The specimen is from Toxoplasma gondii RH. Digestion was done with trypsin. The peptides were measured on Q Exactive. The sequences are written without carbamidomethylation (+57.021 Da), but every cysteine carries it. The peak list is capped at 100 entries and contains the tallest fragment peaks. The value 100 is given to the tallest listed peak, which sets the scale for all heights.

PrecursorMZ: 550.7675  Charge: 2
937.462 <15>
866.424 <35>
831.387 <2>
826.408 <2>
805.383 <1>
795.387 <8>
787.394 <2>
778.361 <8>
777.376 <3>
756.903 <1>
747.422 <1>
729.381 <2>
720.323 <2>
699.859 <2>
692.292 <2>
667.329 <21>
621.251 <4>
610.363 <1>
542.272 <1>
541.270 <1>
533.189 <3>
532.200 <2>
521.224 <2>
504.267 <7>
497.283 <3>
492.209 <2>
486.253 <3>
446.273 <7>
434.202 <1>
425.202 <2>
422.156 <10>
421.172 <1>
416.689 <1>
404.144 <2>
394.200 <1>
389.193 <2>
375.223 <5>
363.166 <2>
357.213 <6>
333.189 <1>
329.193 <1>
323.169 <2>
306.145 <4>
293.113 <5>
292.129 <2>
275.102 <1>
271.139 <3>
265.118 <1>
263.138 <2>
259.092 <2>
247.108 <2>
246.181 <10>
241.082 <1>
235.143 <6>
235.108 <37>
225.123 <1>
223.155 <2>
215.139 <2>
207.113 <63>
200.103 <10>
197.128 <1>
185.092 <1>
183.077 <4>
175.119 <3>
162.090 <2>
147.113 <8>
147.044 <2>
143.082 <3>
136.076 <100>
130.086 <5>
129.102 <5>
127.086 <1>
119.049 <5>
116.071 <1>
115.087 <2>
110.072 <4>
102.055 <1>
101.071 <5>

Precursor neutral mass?
Result 1099.520 Da; calc: (m/z − 1.00728) × 2.

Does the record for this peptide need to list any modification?
No, none.

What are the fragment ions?
mz,ion
147.113,y1
246.181,y2
375.223,y3
504.267,y4
667.329,y5
795.387,y6
866.424,y7
937.462,y8
235.108,b2
306.145,b3
434.202,b4
129.102,y1-H2O
130.086,y1-NH3
357.213,y3-H2O
486.253,y4-H2O
777.376,y6-H2O
778.361,y6-NH3
389.193,y6-H2O²⁺
425.202,y7-NH3²⁺
207.113,a2
115.087,internal AA-CO
143.082,internal AA
200.103,internal AQ
241.082,internal EE-H2O
259.092,internal EE
265.118,internal YE-CO
271.139,internal AAQ
275.102,internal YE-H2O
292.129,internal QY
293.113,internal YE
363.166,internal AQY
404.144,internal YEE-H2O
421.172,internal QYE
422.156,internal YEE
492.209,internal AQYE
521.224,internal YEEV
101.071,imm. Q
102.055,imm. E
136.076,imm. Y

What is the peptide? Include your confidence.
YAAQYEEVK
How sure: secure, 99%

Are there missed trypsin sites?
Missed sites: 0.